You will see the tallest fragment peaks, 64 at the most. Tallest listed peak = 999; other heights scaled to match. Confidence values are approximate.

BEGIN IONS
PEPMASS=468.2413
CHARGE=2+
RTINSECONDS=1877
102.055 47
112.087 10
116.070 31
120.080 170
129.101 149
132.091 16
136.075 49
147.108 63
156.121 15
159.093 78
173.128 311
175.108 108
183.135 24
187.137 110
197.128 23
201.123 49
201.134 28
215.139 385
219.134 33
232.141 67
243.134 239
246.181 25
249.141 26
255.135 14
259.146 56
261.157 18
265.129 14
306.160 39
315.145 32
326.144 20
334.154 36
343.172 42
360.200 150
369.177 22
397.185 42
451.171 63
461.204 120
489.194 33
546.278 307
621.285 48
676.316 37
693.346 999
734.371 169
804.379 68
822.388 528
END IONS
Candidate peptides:
1) IEFWQGR: 99%
Chemical formula: C44H62N12O11
Monoisotopic mass: 934.4661 Da
Precursor mass error: +2.1 ppm
Share of listed intensity explained: 66%
Bonds covered: 5 of 6
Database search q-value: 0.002
Residues whose order the peaks leave open: G6-R7
Peak identities: y(2) = 232.141, y(3) = 360.200, y(4) = 546.278, y(5) = 693.346, y(6) = 822.388, b(2) = 243.134, y(3)-NH3 = 343.172, y(4)-NH3(2+) = 265.129, y(5)-NH3 = 676.316, y(6)-H2O = 804.379, a(2) = 215.139, int FW-CO = 306.160, int WQ = 315.145, int FW = 334.154, E immonium = 102.055, R-NH3 immonium = 112.087, F immonium = 120.080, W immonium = 159.093

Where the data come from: Protease for the digest: trypsin.